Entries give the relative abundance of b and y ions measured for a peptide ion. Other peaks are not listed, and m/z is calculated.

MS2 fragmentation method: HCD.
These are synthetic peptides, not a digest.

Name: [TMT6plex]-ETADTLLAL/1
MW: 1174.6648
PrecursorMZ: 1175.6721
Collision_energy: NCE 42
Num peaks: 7
359.2128 40 b1
460.2605 24 b2
531.2976 12 b3
646.3245 100 b4
747.3722 28 b5
860.4563 7 b6
973.5403 1 b7

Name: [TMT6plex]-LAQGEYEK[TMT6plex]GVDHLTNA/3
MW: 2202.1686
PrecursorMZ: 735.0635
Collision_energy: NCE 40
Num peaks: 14
204.0979 4 y2
305.1456 1 y3
343.2543 14 b1
414.2914 13 b2
542.3500 11 b3
599.3714 9 b4
689.3926 14 b8++
717.9033 18 b9++
728.4140 18 b5
767.4375 14 b10++
824.9510 100 b11++
891.4774 5 b6
893.4804 6 b12++
1020.5200 4 b7

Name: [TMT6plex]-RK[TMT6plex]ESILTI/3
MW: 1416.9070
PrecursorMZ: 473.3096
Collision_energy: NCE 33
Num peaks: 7
132.1019 31 y1
233.1496 42 y2
436.7896 8 b3++
480.3055 13 b4++
536.8476 53 b5++
593.3896 100 b6++
643.9135 53 b7++

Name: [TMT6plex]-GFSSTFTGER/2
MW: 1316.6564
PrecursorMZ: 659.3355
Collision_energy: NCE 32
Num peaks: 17
175.1190 100 y1
287.1917 23 b1
304.1616 3 y2
361.1830 9 y3
434.2601 20 b2
462.2307 8 y4
521.2921 15 b3
608.3242 19 b4
609.2991 10 y5
709.3718 54 b5
797.3788 13 y7
856.4402 47 b6
884.4108 26 y8
957.4879 34 b7
1014.5094 23 b8
1031.4792 20 y9
1143.5520 56 b9

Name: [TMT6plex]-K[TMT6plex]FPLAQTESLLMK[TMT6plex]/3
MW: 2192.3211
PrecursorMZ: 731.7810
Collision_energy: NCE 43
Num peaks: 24
294.2177 57 b1++
367.2458 10 y4++
367.7519 100 b2++
376.2757 80 y1
416.2783 29 b3++
472.8203 76 b4++
507.3162 73 y2
508.3389 58 b5++
572.3682 38 b6++
587.4281 72 b1
620.4003 42 y3
622.8920 12 b7++
687.4133 11 b8++
730.9293 5 b9++
733.4844 12 y4
734.4965 40 b2
820.5164 16 y5
831.5493 6 b3
944.6334 18 b4
949.5590 5 y6
1015.6705 16 b5
1050.6067 3 y7
1143.7290 4 b6
1249.7024 2 y9

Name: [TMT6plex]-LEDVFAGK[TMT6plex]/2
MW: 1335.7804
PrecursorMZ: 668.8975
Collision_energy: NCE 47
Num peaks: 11
343.2543 33 b1
376.2757 19 y1
433.2972 20 y2
472.2969 18 b2
504.3343 16 y3
587.3238 100 b3
651.4027 10 y4
686.3922 17 b4
750.4711 5 y5
833.4606 7 b5
904.4977 3 b6